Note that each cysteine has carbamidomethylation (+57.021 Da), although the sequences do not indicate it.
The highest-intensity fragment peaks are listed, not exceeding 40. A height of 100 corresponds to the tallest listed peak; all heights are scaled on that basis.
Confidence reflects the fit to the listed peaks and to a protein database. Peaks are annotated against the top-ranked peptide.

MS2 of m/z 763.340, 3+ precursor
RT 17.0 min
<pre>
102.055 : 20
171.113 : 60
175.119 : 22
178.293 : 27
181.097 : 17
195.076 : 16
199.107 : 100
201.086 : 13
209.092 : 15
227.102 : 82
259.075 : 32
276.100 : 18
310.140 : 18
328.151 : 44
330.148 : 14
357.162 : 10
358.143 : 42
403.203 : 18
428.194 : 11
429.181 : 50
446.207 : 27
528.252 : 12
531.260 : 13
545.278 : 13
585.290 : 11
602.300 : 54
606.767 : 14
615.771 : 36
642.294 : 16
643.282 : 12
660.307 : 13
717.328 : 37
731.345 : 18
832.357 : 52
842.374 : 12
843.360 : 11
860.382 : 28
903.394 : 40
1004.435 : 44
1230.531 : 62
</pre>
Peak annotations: 175.119 = y1 +R; 403.203 = y3 +NN; 531.260 = y4 +Q; 602.300 = y5 +A; 717.328 = y6 +D; 832.357 = y7 +D; 903.394 = y8 +A; 1004.435 = y9 +T; 1230.531 = y11 +PE; 615.771 = y11^2; 276.100 = b2 +QM[Oxidation]; 446.207 = b4 +VA; 545.278 = b5 +V; 660.307 = b6 +D; 731.345 = b7 +A; 860.382 = b8 +E; 606.767 = y11-18^2; 259.075 = b2-17; 357.162 = b3-18; 358.143 = b3-17; 428.194 = b4-18; 429.181 = b4-17; 528.252 = b5-17; 642.294 = b6-18; 643.282 = b6-17; 842.374 = b8-18; 843.360 = b8-17; 171.113 = int VA; 181.097 = int PT-18; 199.107 = int PT; 201.086 = int AE; 209.092 = int EP-18; 227.102 = int EP; 310.140 = int EPT-18; 328.151 = int EPT; 102.055 = immonium E
Peptide call: QM[Oxidation]VAVDAEPTPETADDAQNNR (very high, 99%)
Modifications: oxidation on M2
Calculated mass: 2287.0023 Da
Explained intensity: 94%
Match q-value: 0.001
Observed mass: 2286.998 Da
Stretches of unproven order: Q1-M2, V3-A4, P9-T10, P11-E12

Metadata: The sample is from Xenopus laevis. Sample conditions: material: egg extract replicating chromatin; fraction: band 06. Digestion was done with trypsin. Spectra were acquired on Orbitrap Fusion Lumos.